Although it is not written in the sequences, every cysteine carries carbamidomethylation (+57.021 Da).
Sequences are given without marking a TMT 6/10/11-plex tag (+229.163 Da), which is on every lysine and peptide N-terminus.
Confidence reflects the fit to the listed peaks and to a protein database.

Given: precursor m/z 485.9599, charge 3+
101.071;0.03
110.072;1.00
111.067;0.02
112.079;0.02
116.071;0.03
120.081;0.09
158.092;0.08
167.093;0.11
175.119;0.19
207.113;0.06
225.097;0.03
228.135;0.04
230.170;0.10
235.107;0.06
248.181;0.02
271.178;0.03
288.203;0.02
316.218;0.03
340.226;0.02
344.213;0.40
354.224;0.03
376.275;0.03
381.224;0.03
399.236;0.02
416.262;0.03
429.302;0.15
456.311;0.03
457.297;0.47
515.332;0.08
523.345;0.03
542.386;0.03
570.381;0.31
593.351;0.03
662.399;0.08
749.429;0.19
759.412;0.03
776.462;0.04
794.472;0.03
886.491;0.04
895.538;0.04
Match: NILHSFVQLR (confident, 99%)
PTMs: only the fixed ones; Chemical formula: C64[13C]4H111N18[15N]O16; Calculated mass: 1454.8561 Da; Matched intensity: 89%; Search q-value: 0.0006; Protein match: Exocyst complex component 5 (EXOC5, O00471); Species: Homo sapiens; Order taken from the database: none
Annotation: 175.119 is y1+ | 288.203 is y2+ | 416.262 is y3+ | 515.332 is y4+ | 662.399 is y5+ | 749.429 is y6+ | 886.491 is y7+ | 344.213 is b1+ | 457.297 is b2+ | 570.381 is b3+ | 354.224 is b4++ | 794.472 is b5+ | 158.092 is y1-NH3+ | 271.178 is y2-NH3+ | 399.236 is y3-NH3+ | 776.462 is b5-H2O+ | 316.218 is a1+ | 429.302 is a2+ | 542.386 is a3+ | 207.113 is int(SF-CO) | 225.097 is int(HS) | 228.135 is int(VQ) | 235.107 is int(SF) | 101.071 is Imm-Q | 110.072 is Imm-H | 120.081 is Imm-F | 230.170 is intact tag

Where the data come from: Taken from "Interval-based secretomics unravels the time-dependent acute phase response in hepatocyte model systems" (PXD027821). This one is from Homo sapiens. Experimental condition: material: secretome (cell culture supernatant). Digest: trypsin. Acquired on Q Exactive.